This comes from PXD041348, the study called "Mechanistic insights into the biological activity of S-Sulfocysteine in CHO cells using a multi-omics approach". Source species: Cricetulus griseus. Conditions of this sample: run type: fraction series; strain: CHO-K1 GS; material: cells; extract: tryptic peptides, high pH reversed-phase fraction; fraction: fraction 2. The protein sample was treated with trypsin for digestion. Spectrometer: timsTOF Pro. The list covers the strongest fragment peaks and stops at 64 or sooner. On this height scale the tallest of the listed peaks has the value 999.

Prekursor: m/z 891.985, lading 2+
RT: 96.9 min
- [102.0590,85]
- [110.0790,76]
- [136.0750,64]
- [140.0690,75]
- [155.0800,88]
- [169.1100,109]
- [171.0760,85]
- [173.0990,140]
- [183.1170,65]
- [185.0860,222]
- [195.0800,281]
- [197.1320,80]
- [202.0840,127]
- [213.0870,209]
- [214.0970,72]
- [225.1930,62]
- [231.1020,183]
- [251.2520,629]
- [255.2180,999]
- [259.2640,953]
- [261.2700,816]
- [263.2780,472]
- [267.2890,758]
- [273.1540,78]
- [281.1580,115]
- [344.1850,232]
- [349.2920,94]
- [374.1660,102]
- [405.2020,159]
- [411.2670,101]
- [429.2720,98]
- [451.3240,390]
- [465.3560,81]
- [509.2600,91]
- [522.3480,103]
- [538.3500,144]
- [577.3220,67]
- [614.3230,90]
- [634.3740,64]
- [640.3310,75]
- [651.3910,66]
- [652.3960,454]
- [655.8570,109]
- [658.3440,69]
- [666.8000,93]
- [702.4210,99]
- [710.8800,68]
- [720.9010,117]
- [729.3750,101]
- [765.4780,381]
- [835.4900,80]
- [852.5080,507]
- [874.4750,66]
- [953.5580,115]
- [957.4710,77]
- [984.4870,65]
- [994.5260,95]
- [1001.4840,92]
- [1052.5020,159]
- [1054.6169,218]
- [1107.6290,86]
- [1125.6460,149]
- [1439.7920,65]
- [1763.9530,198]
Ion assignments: y1 +K[TMTpro] at 451.32, y2 +S at 538.35, y3 +N at 652.40, y4 +L at 765.48, y5 +S at 852.51, y6 +T at 953.56, y7 +T at 1054.62, y8 +A at 1125.65, y11 +LNS at 1439.79, b2 +ET at 231.10, b3 +L at 344.19, b6 +LNS at 658.34, b7 +A at 729.38, y3-H2O at 634.37, y5-NH3 at 835.49, y8-H2O at 1107.63, b2-H2O at 213.09, b6-H2O at 640.33, b10-NH3 at 1001.48, internal-NSAT at 374.17
Hits:
1. ETLLNSATTSLNSK[TMTpro] (90%)
Modified residues: a TMTpro tag on K14 | Chemical formula: C69[13C]7H132N18[15N]2O28 | Calculated monoisotopic mass: 1781.9695 Da | Share of listed intensity explained: 30% | Species: Cricetulus griseus